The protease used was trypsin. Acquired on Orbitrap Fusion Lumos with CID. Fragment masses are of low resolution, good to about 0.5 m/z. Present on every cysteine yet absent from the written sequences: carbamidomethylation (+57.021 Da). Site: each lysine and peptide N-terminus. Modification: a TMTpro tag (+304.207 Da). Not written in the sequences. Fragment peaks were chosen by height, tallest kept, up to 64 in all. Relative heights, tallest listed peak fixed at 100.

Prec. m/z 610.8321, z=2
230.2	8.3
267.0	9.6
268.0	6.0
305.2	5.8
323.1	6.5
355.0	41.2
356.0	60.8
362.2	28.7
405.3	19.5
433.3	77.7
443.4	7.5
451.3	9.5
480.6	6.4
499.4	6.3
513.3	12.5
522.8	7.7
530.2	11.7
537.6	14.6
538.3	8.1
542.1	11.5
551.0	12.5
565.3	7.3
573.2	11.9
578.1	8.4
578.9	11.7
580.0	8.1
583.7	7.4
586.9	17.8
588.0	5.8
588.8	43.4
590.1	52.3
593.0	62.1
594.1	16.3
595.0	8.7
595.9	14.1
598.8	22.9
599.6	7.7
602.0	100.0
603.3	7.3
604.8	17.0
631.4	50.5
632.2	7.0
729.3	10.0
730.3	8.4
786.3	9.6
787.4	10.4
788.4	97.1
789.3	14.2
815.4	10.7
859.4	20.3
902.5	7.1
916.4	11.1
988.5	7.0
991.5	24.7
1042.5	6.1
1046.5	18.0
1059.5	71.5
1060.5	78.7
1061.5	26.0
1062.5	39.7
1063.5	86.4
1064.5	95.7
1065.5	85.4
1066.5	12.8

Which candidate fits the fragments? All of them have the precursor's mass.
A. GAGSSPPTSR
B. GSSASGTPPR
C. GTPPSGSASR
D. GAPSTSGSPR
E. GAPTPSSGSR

E, i.e. GAPTPSSGSR.

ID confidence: 0.99
Peaks accounted for: 788.4: y8, 859.4: y9, 362.2: b1, 433.3: b2, 530.2: b3, 631.4: b4, 815.4: b6, 902.5: b7, 1046.5: b9, 573.2: y6-NH3, 405.3: a2, 603.3: a4, 602.0: p-H2O²⁺, 632.2: b4 13C, 789.3: y8 13C